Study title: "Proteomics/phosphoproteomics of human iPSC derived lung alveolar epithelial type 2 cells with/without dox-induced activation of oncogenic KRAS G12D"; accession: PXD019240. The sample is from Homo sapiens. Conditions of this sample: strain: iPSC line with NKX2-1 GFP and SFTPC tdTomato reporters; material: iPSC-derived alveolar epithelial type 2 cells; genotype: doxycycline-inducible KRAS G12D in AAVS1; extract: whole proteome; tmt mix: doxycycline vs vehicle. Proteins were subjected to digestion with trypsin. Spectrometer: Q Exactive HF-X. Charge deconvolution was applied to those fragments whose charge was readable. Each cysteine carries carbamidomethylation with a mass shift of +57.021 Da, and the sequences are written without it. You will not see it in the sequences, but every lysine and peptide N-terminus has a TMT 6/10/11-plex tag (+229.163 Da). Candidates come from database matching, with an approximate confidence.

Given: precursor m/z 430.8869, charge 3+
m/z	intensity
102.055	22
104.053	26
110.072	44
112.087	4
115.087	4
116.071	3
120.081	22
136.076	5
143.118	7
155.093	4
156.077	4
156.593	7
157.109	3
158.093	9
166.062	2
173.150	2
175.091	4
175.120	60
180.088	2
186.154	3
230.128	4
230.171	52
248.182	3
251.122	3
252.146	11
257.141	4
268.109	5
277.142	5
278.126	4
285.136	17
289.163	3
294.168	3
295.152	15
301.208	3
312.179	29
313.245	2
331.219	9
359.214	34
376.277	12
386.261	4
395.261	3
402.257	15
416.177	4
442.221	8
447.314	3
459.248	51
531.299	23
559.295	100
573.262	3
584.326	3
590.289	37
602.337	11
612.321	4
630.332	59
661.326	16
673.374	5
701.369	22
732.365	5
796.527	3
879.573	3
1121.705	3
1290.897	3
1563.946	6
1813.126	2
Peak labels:
  102.06 imm E
  104.05 imm M
  110.07 imm H
  112.09 imm R-NH3
  120.08 imm F
  156.59 y2++
  157.11 y1-H2O
  158.09 y1-NH3
  175.12 y1
  230.13 y3++
  230.17 intact tag
  257.14 int(FH-CO)
  285.14 int(FH)
  294.17 y2-H2O
  295.15 y2-NH3
  312.18 y2
  331.22 a1
  359.21 b1
  402.26 a2
  416.18 int(MFH)
  442.22 y3-NH3
  459.25 y3
  531.30 a3
  559.30 b3
  573.26 y4-NH3
  590.29 y4
  602.34 a4
  612.32 b4-H2O
  630.33 b4
  661.33 y5
  673.37 a5
  701.37 b5
  732.37 y6
Matches:
  EAEAAMFHR (prob. 0.99)
Mods: only the fixed ones | Chemical formula: C53[13C]4H88N15[15N]O16S | Theoretical neutral mass: 1289.6389 Da | Precursor mass error: -0.1 ppm | Explained intensity: 85% | Organism: Homo sapiens | Precursor neutral mass: 1289.639 Da